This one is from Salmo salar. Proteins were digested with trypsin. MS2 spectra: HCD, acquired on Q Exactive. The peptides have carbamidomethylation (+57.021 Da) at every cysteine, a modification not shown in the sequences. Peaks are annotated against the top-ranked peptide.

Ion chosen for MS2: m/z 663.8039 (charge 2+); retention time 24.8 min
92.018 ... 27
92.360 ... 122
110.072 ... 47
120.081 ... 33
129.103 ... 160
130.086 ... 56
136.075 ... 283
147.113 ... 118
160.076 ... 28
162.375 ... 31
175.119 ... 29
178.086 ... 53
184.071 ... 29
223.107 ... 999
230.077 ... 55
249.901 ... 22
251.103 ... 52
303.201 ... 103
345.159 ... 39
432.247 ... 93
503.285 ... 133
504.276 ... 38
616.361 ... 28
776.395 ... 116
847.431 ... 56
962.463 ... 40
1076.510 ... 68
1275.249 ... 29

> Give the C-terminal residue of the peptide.
It is lysine (K).

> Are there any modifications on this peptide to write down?
Nope.

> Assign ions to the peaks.
129.103 -> y1-18 | 130.086 -> y1-17 | 136.075 -> imm. Y | 147.113 -> y1 | 223.107 -> a2 | 230.077 -> internal ND | 251.103 -> b2 | 303.201 -> y3 | 345.159 -> internal ACL | 432.247 -> y4 | 503.285 -> y5 | 616.361 -> y6 | 776.395 -> y7 | 847.431 -> y8 | 962.463 -> y9 | 1076.510 -> y10

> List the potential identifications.
1) SYNDACLAEGVK, 99%

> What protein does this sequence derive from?
LOW QUALITY PROTEIN: IgGFc-binding protein (LOC106577653, A0ABM3ECK6), residues 813 to 824 (shared; other genes: 3).

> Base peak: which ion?
For m/z 223.107, the assignment is a2: the first 2 residues (SY), charge 1+, minus CO.

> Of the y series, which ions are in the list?
y1, y3, y4, y5, y6, y7, y8, y9 and y10.

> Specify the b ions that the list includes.
b2.